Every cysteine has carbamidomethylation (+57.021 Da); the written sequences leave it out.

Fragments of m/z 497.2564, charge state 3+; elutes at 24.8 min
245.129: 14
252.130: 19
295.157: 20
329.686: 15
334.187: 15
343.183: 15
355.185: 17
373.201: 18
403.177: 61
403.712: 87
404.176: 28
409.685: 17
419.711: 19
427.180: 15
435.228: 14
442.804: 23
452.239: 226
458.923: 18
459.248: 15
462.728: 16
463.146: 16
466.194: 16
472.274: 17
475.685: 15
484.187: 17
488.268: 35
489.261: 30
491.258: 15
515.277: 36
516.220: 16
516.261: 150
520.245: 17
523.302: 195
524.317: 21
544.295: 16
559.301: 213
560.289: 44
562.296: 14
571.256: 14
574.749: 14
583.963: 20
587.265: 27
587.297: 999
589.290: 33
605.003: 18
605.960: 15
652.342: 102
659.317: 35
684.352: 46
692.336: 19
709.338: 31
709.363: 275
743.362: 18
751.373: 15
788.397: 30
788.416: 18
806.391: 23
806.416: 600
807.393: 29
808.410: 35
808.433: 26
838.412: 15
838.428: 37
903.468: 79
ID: DRMIAPPGEGYKR (0.99)
Mods: none
Elemental formula: C64H104N20O19S
Theoretical neutral mass: 1488.7507 Da
Mass error: -2.3 ppm
Backbone bonds with an ion: 7 of 12
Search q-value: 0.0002
Precursor neutral mass: 1488.747 Da
Residues the ladder does not order: D1-M3, G10-R13
Annotated peaks:
245.129: 14 [unknown]
252.130: 19 [unknown]
295.157: 20 [unknown]
329.686: 15 [unknown]
334.187: 15 [unknown]
343.183: 15 [unknown]
355.185: 17 [y6 2+]
373.201: 18 [unknown]
403.177: 61 [b3]
403.712: 87 [y7 2+]
404.176: 28 [unknown]
409.685: 17 [unknown]
419.711: 19 [b8 2+]
427.180: 15 [unknown]
435.228: 14 [unknown]
442.804: 23 [unknown]
452.239: 226 [y8 2+]
458.923: 18 [unknown]
459.248: 15 [unknown]
462.728: 16 [unknown]
463.146: 16 [unknown]
466.194: 16 [unknown]
472.274: 17 [int. RMIA]
475.685: 15 [unknown]
484.187: 17 [unknown]
488.268: 35 [a4]
489.261: 30 [unknown]
491.258: 15 [precursor-H2O 3+]
515.277: 36 [unknown]
516.220: 16 [unknown]
516.261: 150 [b4]
520.245: 17 [unknown]
523.302: 195 [y4]
524.317: 21 [unknown]
544.295: 16 [y10 2+]
559.301: 213 [a5]
560.289: 44 [unknown]
562.296: 14 [unknown]
571.256: 14 [unknown]
574.749: 14 [unknown]
583.963: 20 [unknown]
587.265: 27 [unknown]
587.297: 999 [b5]
589.290: 33 [unknown]
605.003: 18 [unknown]
605.960: 15 [unknown]
652.342: 102 [y5]
659.317: 35 [unknown]
684.352: 46 [b6]
692.336: 19 [y6-NH3]
709.338: 31 [unknown]
709.363: 275 [y6]
743.362: 18 [unknown]
751.373: 15 [unknown]
788.397: 30 [y7-H2O]
788.416: 18 [unknown]
806.391: 23 [unknown]
806.416: 600 [y7]
807.393: 29 [unknown]
808.410: 35 [unknown]
808.433: 26 [unknown]
838.412: 15 [unknown]
838.428: 37 [b8]
903.468: 79 [y8]

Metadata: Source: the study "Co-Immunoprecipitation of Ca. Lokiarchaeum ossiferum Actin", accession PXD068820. The sample material stems from Candidatus Lokiarchaeum ossiferum. The sample: material: formaldehyde-crosslinked cell lysate; treatment: anti-Lokiactin antibody pull-down; extract: immunoprecipitation, on-bead digest. The proteins underwent trypsin digestion. Run on timsTOF HT.